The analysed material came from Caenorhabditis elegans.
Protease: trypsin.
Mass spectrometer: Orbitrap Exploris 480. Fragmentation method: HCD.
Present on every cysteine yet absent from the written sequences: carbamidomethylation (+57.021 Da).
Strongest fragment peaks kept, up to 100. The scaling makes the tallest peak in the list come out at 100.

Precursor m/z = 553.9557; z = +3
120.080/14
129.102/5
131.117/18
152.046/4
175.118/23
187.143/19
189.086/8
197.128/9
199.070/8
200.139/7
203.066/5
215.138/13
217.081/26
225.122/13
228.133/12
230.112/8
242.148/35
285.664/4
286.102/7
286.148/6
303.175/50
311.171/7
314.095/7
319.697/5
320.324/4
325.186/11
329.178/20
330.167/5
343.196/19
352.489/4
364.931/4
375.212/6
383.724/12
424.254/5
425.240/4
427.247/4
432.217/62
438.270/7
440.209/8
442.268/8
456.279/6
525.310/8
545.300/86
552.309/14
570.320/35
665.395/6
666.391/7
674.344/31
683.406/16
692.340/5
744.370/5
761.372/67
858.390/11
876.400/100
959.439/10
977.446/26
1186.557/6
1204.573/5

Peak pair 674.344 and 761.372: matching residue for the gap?
The difference is 87.028, which corresponds to serine (S), residue mass 87.032.

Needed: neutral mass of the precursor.
1658.845 Da = 3 × (m/z − 1.00728).

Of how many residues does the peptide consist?
Residue count: 14.

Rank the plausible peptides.
LQTLNLTDSELEQR [confident]

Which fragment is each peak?
175.118 is y1, 187.143 is int(TL-CO), 189.086 is int(TD-CO), 197.128 is int(TL-H2O), 199.070 is int(TD-H2O), 200.139 is int(LN-CO), 203.066 is int(DS), 215.138 is int(TL), 217.081 is int(TD), 225.122 is b2-NH3, 228.133 is int(LN), 230.112 is int(QT), 242.148 is b2, 286.148 is y2-NH3, 303.175 is y2, 311.171 is int(TLN-H2O), 325.186 is b3-H2O, 329.178 is int(TLN), 330.167 is int(LTD), 343.196 is b3, 432.217 is y3, 438.270 is b4-H2O, 456.279 is b4, 545.300 is y4, 552.309 is b5-H2O, 570.320 is b5, 665.395 is b6-H2O, 674.344 is y5, 683.406 is b6, 761.372 is y6, 858.390 is y7-H2O, 876.400 is y7, 959.439 is y8-H2O, 977.446 is y8, 1186.557 is y10-H2O, 1204.573 is y10